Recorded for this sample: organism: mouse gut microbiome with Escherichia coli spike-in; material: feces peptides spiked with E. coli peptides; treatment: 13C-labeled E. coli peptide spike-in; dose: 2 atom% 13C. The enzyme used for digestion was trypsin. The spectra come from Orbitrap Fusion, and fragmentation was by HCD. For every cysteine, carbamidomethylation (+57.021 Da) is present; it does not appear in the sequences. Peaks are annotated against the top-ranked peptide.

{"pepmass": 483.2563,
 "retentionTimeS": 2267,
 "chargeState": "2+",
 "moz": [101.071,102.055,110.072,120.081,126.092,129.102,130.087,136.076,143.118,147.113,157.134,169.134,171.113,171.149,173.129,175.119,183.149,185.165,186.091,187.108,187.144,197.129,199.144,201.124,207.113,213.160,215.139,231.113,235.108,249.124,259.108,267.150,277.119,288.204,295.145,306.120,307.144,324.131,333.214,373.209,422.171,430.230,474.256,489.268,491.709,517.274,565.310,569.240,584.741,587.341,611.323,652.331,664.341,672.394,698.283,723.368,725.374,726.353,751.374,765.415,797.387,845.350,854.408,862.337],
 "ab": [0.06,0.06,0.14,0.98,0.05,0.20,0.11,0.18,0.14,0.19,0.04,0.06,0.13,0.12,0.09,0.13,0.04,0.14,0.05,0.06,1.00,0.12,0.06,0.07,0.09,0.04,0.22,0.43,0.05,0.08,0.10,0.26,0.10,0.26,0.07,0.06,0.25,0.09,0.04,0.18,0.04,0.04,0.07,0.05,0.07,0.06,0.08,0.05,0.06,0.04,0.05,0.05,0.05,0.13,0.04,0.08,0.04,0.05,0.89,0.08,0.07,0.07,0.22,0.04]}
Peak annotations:
175.119 y1
288.204 y2
517.274 y4
664.341 y5
751.374 y6
215.139 b2
197.129 b2-H2O
187.144 a2
474.256 p-H2O++
173.129 internal IS-CO
201.124 internal IS
207.113 internal SF-CO
235.108 internal SF
120.081 imm. F
ID: TISFNDLR (confidence 0.99)
Elemental formula: C42H68N12O14 | Error: +0.3 ppm | Share of listed intensity explained: 46% | Backbone bonds with an ion: 5 of 7
Another precursor seems to contribute: EFGEHFEFDCK, 3+, precursor 482.20. Ions: y1 147.113, b2 277.119, y2 307.144, y3 422.171, y4 569.240, y5 698.283, y6 845.350